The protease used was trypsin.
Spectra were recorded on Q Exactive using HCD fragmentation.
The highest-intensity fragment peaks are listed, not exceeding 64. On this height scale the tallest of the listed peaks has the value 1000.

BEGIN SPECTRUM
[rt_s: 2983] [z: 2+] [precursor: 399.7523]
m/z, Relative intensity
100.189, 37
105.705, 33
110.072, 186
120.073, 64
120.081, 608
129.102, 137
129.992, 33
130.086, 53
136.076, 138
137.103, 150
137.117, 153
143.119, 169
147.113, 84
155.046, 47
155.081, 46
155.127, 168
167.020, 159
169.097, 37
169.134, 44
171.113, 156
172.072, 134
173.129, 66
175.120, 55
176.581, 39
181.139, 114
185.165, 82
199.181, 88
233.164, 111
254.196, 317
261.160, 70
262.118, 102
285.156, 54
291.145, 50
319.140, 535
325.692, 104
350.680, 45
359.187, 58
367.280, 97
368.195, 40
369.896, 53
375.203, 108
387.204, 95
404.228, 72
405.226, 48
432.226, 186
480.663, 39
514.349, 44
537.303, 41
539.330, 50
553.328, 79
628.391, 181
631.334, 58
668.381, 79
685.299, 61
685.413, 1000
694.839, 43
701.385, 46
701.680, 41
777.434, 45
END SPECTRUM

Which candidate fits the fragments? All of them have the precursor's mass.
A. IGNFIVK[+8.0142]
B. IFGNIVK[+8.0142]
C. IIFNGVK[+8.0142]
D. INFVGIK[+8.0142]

IGNFIVK[+8.0142], option A.

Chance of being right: 99%
Marked peaks: 120.081 [F immonium], 137.117 [y1-H2O], 143.119 [a2], 155.127 [y1], 171.113 [b2], 172.072 [int GN], 233.164 [int FI-CO], 254.196 [y2], 261.160 [int FI], 262.118 [int NF], 285.156 [b3], 319.140 [int GNF], 367.280 [y3], 375.203 [int NFI], 404.228 [a4], 432.226 [b4], 514.349 [y4], 628.391 [y5], 668.381 [y6-NH3], 685.413 [y6]